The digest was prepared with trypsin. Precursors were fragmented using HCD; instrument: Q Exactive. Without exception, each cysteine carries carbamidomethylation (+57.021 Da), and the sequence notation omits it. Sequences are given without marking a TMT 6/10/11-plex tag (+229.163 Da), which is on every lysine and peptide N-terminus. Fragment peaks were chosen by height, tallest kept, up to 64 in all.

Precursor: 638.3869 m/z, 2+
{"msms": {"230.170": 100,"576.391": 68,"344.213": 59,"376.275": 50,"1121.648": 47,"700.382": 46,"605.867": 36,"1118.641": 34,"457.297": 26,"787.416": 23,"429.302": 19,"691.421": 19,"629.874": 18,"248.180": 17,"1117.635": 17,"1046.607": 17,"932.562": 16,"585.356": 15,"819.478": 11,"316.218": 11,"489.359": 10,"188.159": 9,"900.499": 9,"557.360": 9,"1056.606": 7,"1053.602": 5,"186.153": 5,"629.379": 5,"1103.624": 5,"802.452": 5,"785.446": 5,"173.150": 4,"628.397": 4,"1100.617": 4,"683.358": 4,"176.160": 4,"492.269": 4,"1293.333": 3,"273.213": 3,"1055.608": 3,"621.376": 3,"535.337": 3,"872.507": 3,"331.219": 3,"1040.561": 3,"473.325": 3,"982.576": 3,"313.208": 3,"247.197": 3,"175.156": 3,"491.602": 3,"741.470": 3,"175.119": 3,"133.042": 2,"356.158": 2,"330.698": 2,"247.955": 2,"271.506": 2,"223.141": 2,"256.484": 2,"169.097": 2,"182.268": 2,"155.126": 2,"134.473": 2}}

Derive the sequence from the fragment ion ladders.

From precursor m/z 638.3869 and charge 2+, the neutral mass comes to 1274.759 Da.

y series, reading in from the C-terminus, initial value water plus a proton (19.018):
y1 376.275: +357.257 = K(+229.16)
y2 489.359: +113.084 = L/I
y3 576.391: +87.032 = S
y4 691.421: +115.030 = D
y5 819.478: +128.057 = Q
y6 932.562: +113.084 = L/I
What is left from the last y ion to MH+: 343.20 = N with the terminal +229.16

b ions in order from the N-terminus, measured from a proton (1.007):
b1 344.213: +343.206 = N with the terminal +229.16
b2 457.297: +113.084 = L/I
b3 585.356: +128.059 = Q
b4 700.382: +115.026 = D
b5 787.416: +87.034 = S
b6 900.499: +113.083 = L/I
Spacing between the final b ion and MH+ minus water: 357.26 = K(+229.16)

The spectrum matches NLQDSIK, whose calculated mass is 1274.760 Da. The steps do not tell L from I, so the letters chosen there are not shown by the ladders.

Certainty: 0.99
What each peak is: intact tag = 230.17, a1 = 316.22, b1 = 344.21, y1 = 376.28, a2 = 429.30, b2 = 457.30, y2 = 489.36, a3 = 557.36, y3 = 576.39, b3 = 585.36, prec-H2O(2+) = 629.38, prec-NH3(2+) = 629.87, b4-NH3 = 683.36, y4 = 691.42, b4 = 700.38, b5 = 787.42, y5-NH3 = 802.45, y5 = 819.48, a6 = 872.51, b6 = 900.50, y6 = 932.56